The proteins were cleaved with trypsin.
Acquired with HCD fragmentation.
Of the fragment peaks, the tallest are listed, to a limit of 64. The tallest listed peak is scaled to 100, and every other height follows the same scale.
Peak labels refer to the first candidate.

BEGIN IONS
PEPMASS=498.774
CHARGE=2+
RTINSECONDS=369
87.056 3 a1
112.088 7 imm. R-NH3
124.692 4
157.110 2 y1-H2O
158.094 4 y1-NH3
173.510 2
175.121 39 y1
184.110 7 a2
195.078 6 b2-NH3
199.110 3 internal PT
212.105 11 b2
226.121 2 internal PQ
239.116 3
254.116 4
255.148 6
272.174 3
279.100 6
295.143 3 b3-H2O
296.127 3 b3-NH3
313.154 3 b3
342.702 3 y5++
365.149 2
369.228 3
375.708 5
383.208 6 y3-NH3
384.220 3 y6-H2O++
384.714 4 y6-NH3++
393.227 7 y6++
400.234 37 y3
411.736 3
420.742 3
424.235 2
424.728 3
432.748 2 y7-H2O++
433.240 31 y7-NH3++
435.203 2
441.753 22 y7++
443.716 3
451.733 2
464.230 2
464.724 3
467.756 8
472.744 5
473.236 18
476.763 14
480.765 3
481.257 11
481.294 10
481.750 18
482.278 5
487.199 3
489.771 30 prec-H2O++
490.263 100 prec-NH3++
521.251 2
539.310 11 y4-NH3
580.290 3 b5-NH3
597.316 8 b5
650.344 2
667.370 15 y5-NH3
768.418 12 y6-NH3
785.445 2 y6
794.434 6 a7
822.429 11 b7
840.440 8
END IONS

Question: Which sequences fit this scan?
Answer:
* NPTQRPQR (confidence 99%)

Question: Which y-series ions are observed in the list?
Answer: y1, y3, y5, y6 and y7.

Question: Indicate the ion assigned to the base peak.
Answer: The signal at m/z 490.263 corresponds to prec-NH3++, namely the whole peptide after loss of ammonia.

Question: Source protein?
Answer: Small ribosomal subunit protein eS10A (RPS10A, Q08745), residues 96 to 103.